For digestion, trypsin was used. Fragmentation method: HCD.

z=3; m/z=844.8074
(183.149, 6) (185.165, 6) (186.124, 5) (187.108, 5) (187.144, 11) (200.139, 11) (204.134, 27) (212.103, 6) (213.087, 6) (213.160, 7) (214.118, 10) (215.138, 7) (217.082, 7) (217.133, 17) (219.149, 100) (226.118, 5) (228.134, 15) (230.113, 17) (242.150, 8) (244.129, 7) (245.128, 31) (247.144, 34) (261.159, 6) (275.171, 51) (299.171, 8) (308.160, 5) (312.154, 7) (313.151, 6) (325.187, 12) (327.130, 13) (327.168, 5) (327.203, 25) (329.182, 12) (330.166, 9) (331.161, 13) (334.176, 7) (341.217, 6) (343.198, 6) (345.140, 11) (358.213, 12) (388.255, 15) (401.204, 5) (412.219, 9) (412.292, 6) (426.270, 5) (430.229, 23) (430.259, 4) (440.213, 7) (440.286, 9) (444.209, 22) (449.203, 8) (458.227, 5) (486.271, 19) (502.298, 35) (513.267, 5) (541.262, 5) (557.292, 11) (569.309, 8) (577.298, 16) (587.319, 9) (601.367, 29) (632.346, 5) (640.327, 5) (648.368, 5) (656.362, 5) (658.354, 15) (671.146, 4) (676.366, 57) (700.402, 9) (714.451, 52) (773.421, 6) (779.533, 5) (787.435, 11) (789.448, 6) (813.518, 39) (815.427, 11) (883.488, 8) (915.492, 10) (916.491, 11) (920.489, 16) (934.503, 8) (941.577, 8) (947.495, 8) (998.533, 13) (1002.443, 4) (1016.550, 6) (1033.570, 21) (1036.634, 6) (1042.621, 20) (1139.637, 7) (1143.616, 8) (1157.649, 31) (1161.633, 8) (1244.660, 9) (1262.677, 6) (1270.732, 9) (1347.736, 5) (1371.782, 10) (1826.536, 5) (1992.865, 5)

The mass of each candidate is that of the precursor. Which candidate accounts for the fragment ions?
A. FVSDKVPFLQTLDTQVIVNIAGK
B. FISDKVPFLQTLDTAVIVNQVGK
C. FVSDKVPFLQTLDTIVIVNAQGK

Chosen: A (FVSDKVPFLQTLDTQVIVNIAGK). b and y ion matches: 22 for A, 5 for B and 17 for C.

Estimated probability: 99%
Matched peaks: a2 at 219.149, b6 at 676.366, y7 at 714.451, y3 at 275.171, y8 at 813.518, y5 at 502.298, b2 at 247.144, y11 at 1157.649, int PF at 245.128, y6 at 601.367, y2 at 204.134, int IVN at 327.203, int VSDK at 430.229, int DTQV at 444.209, b9 at 1033.570, y10 at 1042.621, int PFLQ at 486.271, int PF-CO at 217.133, int QT at 230.113, b5 at 577.298, b8 at 920.489, int QV at 228.134, y4 at 388.255, b6-H2O at 658.354, int SDK at 331.161, int DTQ-H2O at 327.130, int TQV at 329.182, int PFL at 358.213, int QV-CO at 200.139, int TL-CO at 187.144, int DTQ at 345.140, y13 at 1371.782, int VN at 214.118, int QVIV at 440.286, y12 at 1270.732, int PFLQT at 587.319, int TLD at 330.166, int PFLQTL at 700.402, b11-H2O at 1244.660, b10 at 1161.633, int LQ at 242.150, b4 at 449.203, y9 at 941.577, int NIA at 299.171, b3 at 334.176, int VI at 213.160, int DK at 244.129, int TL at 215.138, int DT at 217.082, y11-H2O at 1139.637, int TLD-H2O at 312.154, int DKV at 343.198, b9-NH3 at 1016.550, int QT-H2O at 212.103, b7 at 773.421, int VI-CO at 185.165, int SDK-H2O at 313.151, int QVI at 341.217, int FL at 261.159, b11 at 1262.677, y2-H2O at 186.124, int QTLD at 458.227, a6 at 648.368, int VIVN at 426.270, y2-NH3 at 187.108